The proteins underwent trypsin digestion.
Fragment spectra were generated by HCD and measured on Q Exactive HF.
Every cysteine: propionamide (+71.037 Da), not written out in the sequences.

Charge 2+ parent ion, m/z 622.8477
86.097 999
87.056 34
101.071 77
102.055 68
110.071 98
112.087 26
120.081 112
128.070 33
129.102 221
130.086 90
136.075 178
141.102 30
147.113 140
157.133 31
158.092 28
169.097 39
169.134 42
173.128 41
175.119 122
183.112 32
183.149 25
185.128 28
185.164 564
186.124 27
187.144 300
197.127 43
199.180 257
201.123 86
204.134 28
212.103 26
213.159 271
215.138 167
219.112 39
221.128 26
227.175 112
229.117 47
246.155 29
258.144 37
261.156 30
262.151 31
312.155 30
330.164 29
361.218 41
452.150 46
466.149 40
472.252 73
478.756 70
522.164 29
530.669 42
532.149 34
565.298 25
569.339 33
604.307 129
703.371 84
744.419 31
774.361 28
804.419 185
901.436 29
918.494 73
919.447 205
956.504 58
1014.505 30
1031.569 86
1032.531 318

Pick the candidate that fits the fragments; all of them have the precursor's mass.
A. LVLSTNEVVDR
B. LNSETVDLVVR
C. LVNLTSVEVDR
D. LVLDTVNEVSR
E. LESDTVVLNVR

Option: D; peptide: LVLDTVNEVSR. The b and y ion matches total 4 for A, 1 for B, 4 for C, 9 for D and 2 for E.

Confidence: very high
Ions assigned: 86.097 is L/I immonium, 87.056 is N immonium, 102.055 is E immonium, 112.087 is R-NH3 immonium, 158.092 is y(1)-NH3, 173.128 is int(TV-CO), 175.119 is y(1), 183.112 is int(TV-H2O), 185.164 is a(2), 201.123 is int(TV), 213.159 is b(2), 229.117 is int(LD), 262.151 is y(2), 312.155 is int(LDT-H2O), 330.164 is int(LDT), 361.218 is y(3), 472.252 is y(4)-H2O, 604.307 is y(5), 703.371 is y(6), 804.419 is y(7), 901.436 is y(8)-H2O, 919.447 is y(8), 1032.531 is y(9)